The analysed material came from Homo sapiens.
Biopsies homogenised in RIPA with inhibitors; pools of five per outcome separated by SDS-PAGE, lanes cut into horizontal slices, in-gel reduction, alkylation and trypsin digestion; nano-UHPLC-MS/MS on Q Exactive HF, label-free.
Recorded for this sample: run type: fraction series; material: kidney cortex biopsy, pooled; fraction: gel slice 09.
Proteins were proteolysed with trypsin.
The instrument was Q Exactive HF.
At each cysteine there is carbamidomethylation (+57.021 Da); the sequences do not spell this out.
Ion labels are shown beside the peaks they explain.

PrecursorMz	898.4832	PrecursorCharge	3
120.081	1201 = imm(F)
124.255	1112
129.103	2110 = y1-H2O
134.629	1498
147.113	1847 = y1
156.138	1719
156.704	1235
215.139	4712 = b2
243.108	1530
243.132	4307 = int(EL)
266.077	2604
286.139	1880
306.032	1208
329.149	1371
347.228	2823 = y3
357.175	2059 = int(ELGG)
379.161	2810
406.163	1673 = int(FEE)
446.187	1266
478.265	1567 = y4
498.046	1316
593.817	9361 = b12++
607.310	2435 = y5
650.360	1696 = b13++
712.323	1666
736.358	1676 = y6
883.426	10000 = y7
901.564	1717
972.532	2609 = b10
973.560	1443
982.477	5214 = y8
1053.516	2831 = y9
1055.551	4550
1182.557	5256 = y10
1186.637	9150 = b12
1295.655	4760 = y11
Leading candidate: LTSSVKELGGVDLVIEAVFEEMSLK
ID confidence: 99%
Elemental formula: C120H201N27O40S
Mass error: +1.2 ppm
Cleavages seen: 14 of 24
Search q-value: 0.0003
Protein match: Peroxisomal bifunctional enzyme (EHHADH, Q08426)
Taxon: Homo sapiens
Stretches of unproven order: L1-T2, S3-G10, V11-D12, S23-L24